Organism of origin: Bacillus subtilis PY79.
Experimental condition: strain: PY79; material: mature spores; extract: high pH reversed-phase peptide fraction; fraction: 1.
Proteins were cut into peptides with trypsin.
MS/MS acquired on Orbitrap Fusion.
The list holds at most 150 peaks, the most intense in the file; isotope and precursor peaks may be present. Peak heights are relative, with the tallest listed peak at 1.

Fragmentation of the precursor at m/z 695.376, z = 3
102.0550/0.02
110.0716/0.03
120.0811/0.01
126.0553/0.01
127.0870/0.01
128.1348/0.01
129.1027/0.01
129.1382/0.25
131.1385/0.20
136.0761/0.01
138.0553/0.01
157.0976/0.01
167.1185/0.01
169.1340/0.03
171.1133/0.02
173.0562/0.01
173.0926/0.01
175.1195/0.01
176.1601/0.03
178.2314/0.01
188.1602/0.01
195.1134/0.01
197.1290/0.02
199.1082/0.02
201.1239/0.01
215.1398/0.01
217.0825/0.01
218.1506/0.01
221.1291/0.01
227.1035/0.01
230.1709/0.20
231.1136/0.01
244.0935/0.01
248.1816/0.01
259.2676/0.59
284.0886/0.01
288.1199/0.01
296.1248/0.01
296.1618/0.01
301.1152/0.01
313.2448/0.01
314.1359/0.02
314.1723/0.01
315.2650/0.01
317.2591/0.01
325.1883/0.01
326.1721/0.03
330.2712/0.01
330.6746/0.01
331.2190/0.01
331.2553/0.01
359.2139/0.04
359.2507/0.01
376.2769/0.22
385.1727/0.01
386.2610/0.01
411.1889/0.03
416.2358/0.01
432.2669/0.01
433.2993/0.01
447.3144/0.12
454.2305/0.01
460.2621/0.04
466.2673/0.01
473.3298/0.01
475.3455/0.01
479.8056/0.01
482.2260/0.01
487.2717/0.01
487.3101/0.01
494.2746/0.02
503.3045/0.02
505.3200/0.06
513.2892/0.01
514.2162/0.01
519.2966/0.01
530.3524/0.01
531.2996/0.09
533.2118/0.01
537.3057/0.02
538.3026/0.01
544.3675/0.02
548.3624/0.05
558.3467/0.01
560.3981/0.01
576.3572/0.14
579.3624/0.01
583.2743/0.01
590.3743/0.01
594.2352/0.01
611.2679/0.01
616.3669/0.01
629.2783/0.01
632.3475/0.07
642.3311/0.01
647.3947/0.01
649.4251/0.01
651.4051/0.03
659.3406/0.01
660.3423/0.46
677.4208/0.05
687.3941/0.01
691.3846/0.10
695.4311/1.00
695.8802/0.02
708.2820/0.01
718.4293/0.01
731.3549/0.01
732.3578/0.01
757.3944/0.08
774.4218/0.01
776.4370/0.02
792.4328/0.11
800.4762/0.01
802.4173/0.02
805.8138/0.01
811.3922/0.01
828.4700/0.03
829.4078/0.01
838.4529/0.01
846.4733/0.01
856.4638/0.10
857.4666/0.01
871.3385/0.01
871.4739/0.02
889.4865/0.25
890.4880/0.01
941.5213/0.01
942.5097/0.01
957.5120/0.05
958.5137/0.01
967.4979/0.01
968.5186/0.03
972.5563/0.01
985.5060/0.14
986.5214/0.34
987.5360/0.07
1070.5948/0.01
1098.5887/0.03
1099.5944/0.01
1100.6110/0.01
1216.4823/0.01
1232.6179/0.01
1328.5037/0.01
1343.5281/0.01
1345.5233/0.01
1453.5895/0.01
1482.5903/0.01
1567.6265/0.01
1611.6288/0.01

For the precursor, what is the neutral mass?
From (m/z − 1.00728) × 3 we get 2083.106 Da.

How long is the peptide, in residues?
Number of residues: 15.

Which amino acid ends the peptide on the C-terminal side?
Lysine, symbol K.

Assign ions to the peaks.
y(1) +K(tmt) = 376.2769 | y(2) +E = 505.3200 | y(3) +A = 576.3572 | y(4) +D = 691.3846 | y(5) +T = 792.4328 | y(6) +P = 889.4865 | b(1) +(tmt)-E = 359.2139 | b(2) +T = 460.2621 | b(3) +A = 531.2996 | b(4) +E = 660.3423 | b(5) +P = 757.3944 | b(6) +V = 856.4638 | b(7) +E = 985.5060 | b(8) +L = 1098.5887 | y(1)-NH3 = 359.2507 | y(2)-H2O = 487.3101 | y(3)-H2O = 558.3467 | y(5)-H2O = 774.4218 | y(6)-H2O = 871.4739 | b(3)-H2O = 513.2892 | b(4)-H2O = 642.3311 | b(6)-H2O = 838.4529 | b(7)-H2O = 967.4979 | a(1) = 331.2190 | a(2) = 432.2669 | a(3) = 503.3045 | a(4) = 632.3475 | a(6) = 828.4700 | a(7) = 957.5120 | a(8) = 1070.5948 | PP-CO internal = 167.1185 | PV-CO internal = 169.1340 | PT-CO internal = 171.1133 | TA internal = 173.0926 | PP internal = 195.1134 | PV internal = 197.1290 | PT internal = 199.1082 | TD internal = 217.0825 | EP internal = 227.1035 | TDA internal = 288.1199 | PTD-H2O internal = 296.1248 | PPT internal = 296.1618 | PTD internal = 314.1359 | EPV internal = 326.1721 | PTDA internal = 385.1727 | PPTD internal = 411.1889 | PPTDA internal = 482.2260 | PTDAE internal = 514.2162 | PPTDAE internal = 611.2679 | imm E = 102.0550 | cleaved tag = 230.1709 | reporter = 128.1348 | reporter = 129.1382 | reporter = 131.1385 | b(6) M+1 = 857.4666 | y(6) M+1 = 890.4880 | a(7) M+1 = 958.5137 | b(8) M+1 = 1099.5944

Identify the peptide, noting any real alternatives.
(tmt)-ETAEPVELPPTDAEK(tmt) [almost certain, 99%]

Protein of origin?
Peptide deformylase 2 (defB, Q45495), residues 17 to 31.

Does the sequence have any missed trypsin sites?
No.